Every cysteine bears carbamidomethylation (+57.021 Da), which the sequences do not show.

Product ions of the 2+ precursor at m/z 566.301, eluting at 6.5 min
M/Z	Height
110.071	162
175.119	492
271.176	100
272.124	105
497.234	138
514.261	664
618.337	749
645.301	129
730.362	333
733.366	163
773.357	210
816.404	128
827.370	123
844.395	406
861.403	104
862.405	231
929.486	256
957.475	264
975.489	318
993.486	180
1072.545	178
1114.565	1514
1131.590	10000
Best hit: RLEDMQALR, 99%
Molecular formula: C46H82N16O15S
Explained intensity: 85%
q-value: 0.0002
Neutral mass: 1130.587 Da
Residues the ladder does not order: none
Peak assignments:
m/z 175.119: y1
m/z 618.337: y5
m/z 733.366: y6
m/z 862.405: y7
m/z 975.489: y8
m/z 514.261: b4
m/z 645.301: b5
m/z 773.357: b6
m/z 844.395: b7
m/z 957.475: b8
m/z 271.176: y2-NH3
m/z 497.234: b4-NH3
m/z 827.370: b7-NH3
m/z 816.404: a7
m/z 929.486: a8
m/z 1131.590: parent

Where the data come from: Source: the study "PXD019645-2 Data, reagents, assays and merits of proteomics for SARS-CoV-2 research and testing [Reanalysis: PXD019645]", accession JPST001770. Digestion: trypsin. Acquired on Orbitrap Fusion Lumos.